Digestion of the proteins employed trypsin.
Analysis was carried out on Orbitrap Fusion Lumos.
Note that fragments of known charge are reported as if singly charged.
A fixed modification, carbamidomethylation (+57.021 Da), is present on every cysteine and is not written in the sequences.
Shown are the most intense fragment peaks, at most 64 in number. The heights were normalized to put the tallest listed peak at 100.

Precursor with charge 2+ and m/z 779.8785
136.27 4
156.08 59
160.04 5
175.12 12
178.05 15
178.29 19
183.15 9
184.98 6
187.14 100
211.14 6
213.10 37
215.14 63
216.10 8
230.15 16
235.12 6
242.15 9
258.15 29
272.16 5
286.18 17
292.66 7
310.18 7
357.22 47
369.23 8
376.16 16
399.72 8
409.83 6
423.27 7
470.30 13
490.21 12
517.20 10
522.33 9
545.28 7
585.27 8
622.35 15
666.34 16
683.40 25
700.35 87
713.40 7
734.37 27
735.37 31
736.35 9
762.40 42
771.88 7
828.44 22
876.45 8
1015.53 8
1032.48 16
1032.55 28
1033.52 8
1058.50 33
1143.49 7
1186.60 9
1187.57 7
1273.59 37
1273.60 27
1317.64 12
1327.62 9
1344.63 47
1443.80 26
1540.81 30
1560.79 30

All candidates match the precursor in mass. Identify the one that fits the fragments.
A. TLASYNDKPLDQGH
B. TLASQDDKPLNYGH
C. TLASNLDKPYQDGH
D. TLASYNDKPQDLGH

Best fit: B
Matched fragment ions of the b and y series: 6 for A, 11 for B, 6 for C and 6 for D.

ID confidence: 0.99
Fragment matches: 156.08 [y1]; 183.15 [int. PL-CO]; 187.14 [a2]; 211.14 [int. PL]; 213.10 [y2]; 215.14 [b2]; 216.10 [int. SQ]; 272.16 [int. LAS]; 286.18 [b3]; 376.16 [y3]; 490.21 [y4]; 545.28 [int. PLNYG]; 585.27 [y10-NH3++]; 700.35 [y6]; 828.44 [y7]; 1058.50 [y9]; 1273.59 [y11]; 1327.62 [y12-NH3]; 1344.63 [y12]